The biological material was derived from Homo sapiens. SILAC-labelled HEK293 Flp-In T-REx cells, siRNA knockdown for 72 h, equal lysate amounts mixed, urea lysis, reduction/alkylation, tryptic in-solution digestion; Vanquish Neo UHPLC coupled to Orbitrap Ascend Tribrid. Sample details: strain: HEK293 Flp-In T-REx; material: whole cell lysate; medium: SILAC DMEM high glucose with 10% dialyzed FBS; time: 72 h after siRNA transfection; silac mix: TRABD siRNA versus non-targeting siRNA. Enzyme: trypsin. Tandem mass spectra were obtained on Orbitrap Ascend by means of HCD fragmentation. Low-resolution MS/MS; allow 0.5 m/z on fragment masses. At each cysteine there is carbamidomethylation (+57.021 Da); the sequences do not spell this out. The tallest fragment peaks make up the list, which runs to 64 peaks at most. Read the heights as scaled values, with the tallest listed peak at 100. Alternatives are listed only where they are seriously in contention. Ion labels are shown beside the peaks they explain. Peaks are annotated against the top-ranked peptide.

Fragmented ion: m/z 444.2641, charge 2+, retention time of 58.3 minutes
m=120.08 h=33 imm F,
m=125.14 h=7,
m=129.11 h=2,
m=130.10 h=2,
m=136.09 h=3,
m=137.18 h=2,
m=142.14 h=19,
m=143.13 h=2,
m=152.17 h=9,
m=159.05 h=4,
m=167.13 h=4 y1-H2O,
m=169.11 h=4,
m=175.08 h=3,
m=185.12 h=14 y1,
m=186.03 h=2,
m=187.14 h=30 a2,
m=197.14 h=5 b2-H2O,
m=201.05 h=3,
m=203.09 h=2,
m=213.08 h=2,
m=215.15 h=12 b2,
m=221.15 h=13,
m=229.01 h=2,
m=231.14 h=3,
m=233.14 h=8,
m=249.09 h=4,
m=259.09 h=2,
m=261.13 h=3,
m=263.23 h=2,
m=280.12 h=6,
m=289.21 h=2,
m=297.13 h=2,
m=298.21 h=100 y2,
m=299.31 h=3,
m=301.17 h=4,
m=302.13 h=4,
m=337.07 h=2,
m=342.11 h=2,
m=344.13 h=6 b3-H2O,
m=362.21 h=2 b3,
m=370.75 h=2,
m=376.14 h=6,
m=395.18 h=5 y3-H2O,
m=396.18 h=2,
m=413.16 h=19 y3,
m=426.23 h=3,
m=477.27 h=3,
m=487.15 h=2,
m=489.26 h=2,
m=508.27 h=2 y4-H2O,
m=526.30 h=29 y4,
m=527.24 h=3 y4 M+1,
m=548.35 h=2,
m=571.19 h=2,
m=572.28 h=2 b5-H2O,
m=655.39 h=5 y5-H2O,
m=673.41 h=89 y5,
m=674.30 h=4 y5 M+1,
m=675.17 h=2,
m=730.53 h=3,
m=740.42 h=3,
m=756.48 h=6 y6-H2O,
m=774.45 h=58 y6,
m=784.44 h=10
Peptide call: LTFLDLR[+10.0083] (high, 99%)
Modified residues: a heavy SILAC label on R7; Precursor mass error: -1.7 ppm; Backbone bonds with an ion: 6 of 6; Protein match: Leucine-rich repeat-containing protein 40 (LRRC40, Q9H9A6); Protein positions: 474-480; Organism: Homo sapiens; Measured neutral mass: 886.514 Da